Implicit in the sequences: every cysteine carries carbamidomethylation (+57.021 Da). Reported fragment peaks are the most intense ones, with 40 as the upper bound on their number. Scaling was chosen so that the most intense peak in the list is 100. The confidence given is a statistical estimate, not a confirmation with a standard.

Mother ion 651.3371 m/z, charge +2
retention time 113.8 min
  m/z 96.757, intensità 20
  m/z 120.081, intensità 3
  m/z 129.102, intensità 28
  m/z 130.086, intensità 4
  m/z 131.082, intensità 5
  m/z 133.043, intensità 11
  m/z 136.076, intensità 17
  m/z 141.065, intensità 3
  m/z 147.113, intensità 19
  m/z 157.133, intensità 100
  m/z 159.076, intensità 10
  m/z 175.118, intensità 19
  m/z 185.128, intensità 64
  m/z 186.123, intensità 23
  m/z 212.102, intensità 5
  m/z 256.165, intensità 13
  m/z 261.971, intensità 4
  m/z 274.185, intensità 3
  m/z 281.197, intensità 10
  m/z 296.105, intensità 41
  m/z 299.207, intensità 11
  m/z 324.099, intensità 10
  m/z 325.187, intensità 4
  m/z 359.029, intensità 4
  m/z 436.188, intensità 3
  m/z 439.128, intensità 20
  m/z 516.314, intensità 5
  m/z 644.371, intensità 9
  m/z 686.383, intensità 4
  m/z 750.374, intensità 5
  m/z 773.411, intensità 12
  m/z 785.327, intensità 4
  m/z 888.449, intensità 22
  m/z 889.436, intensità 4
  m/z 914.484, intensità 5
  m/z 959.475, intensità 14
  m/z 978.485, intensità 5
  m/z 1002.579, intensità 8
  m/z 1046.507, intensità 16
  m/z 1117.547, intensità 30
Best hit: AIASADEQELVR
Confidence in the match: 99%
Runners-up: none close
PTMs: none
Chemical formula: C54H92N16O21
Calculated monoisotopic mass: 1300.6623 Da
Matched intensity: 55%
Residues the ladder does not order: A1-I2, E9-L10
Ions assigned:
  m/z 96.757, intensità 20 = ?
  m/z 120.081, intensità 3 = ?
  m/z 129.102, intensità 28 = ?
  m/z 130.086, intensità 4 = ?
  m/z 131.082, intensità 5 = internal-AS-CO
  m/z 133.043, intensità 11 = ?
  m/z 136.076, intensità 17 = ?
  m/z 141.065, intensità 3 = internal-AS-H2O
  m/z 147.113, intensità 19 = ?
  m/z 157.133, intensità 100 = a2
  m/z 159.076, intensità 10 = internal-AS
  m/z 175.118, intensità 19 = y1
  m/z 185.128, intensità 64 = b2
  m/z 186.123, intensità 23 = ?
  m/z 212.102, intensità 5 = ?
  m/z 256.165, intensità 13 = b3
  m/z 261.971, intensità 4 = ?
  m/z 274.185, intensità 3 = y2
  m/z 281.197, intensità 10 = ?
  m/z 296.105, intensità 41 = ?
  m/z 299.207, intensità 11 = ?
  m/z 324.099, intensità 10 = ?
  m/z 325.187, intensità 4 = b4-H2O
  m/z 359.029, intensità 4 = ?
  m/z 436.188, intensità 3 = ?
  m/z 439.128, intensità 20 = ?
  m/z 516.314, intensità 5 = y4
  m/z 644.371, intensità 9 = y5
  m/z 686.383, intensità 4 = ?
  m/z 750.374, intensità 5 = ?
  m/z 773.411, intensità 12 = y6
  m/z 785.327, intensità 4 = ?
  m/z 888.449, intensità 22 = y7
  m/z 889.436, intensità 4 = ?
  m/z 914.484, intensità 5 = ?
  m/z 959.475, intensità 14 = y8
  m/z 978.485, intensità 5 = ?
  m/z 1002.579, intensità 8 = ?
  m/z 1046.507, intensità 16 = y9
  m/z 1117.547, intensità 30 = y10

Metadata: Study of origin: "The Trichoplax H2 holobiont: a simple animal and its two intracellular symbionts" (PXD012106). The analysed material came from Trichoplax sp. H2. Sample details: material: whole animals. Protease for the digest: trypsin. Note that the data were acquired on Q Exactive with HCD fragmentation.